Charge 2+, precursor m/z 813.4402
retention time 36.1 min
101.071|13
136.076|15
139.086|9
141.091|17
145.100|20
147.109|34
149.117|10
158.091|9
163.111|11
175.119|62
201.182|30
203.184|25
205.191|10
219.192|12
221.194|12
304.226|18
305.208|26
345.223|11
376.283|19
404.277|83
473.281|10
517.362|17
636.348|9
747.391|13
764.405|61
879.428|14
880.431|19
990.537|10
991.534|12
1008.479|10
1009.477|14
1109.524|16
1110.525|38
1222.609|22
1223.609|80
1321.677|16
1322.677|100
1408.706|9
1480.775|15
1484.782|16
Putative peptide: [iTRAQ8plex]-VLTEDQYQAVR
Assignment confidence: 99%
PTMs: an iTRAQ 8-plex tag on the N-terminus; Molecular formula: C64[13C]7H116N19[15N]O23; Monoisotopic mass: 1624.8727 Da; Precursor mass error: -4.2 ppm; Cleavages seen: 9 of 10; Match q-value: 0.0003; Protein match: Apoptosis-associated speck-like protein containing a CARD (PYCARD, A0A0A7MD22); Protein positions: 141-151; Taxon: Capra hircus; Precursor neutral mass: 1624.866 Da; Order taken from the database: A9-V10
Fragment annotation: Q immonium = 101.071; Y immonium = 136.076; y1-NH3 = 158.091; y1 = 175.119; y3 = 345.223; a1 = 376.283; b1 = 404.277; y4 = 473.281; b2 = 517.362; y5 = 636.348; y6-NH3 = 747.391; y6 = 764.405; y7 = 879.428; b6 = 990.537; y8 = 1008.479; y9 = 1109.524; y10 = 1222.609

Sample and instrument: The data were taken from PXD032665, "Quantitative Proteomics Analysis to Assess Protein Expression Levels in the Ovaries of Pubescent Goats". The sample was prepared from Capra hircus. Sample details: strain: Anhui white goat; material: ovary; itraq mix: prepubertal and pubertal ovaries. Protease: trypsin. MS used: Q Exactive HF.